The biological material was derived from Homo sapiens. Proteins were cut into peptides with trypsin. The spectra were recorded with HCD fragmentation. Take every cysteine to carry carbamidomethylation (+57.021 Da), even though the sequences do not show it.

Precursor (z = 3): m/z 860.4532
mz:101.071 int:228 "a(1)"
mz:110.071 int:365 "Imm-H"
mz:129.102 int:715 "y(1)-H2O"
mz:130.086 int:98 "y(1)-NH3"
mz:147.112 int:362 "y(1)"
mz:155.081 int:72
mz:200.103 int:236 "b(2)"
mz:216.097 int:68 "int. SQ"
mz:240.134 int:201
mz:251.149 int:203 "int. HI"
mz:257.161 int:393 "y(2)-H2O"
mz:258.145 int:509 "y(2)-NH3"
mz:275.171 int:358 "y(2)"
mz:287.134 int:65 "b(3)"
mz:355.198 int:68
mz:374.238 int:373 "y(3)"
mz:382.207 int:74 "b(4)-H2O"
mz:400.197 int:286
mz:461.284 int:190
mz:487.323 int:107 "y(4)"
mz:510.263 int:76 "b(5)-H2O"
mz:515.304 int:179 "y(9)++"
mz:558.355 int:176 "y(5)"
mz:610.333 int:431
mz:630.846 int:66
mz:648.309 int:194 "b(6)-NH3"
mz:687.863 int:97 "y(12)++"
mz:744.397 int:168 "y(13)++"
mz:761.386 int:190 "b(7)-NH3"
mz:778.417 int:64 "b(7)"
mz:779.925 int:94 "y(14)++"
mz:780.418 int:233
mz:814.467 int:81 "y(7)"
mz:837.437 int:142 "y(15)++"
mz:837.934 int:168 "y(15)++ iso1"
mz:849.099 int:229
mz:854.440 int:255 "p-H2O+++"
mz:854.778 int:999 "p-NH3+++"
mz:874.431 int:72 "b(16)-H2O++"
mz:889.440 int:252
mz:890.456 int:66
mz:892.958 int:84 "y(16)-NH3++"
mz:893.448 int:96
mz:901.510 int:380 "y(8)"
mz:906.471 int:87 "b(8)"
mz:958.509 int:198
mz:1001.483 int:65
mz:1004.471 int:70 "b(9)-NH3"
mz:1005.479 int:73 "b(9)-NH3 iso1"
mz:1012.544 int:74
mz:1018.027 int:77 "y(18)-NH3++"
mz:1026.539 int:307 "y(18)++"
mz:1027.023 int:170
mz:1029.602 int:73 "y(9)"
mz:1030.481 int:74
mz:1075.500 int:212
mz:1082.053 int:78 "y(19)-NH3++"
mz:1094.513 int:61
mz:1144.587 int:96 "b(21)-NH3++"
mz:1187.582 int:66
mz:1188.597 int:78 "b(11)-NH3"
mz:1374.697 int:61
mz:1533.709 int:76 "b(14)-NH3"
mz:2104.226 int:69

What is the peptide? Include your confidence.
QASIQHIQN[+0.9840]AIDTEKSQQALVQK - 0.98

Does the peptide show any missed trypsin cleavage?
1 altogether: after K15.

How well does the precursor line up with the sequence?
The calculated m/z comes out at 860.4523, for an error of +1.0 ppm.

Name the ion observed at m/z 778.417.
m/z 778.417: b(7), the first 7 residues (QASIQHI), charge 1+.

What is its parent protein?
ATP synthase peripheral stalk subunit b, mitochondrial (ATP5PB, P24539), residues 140 to 162.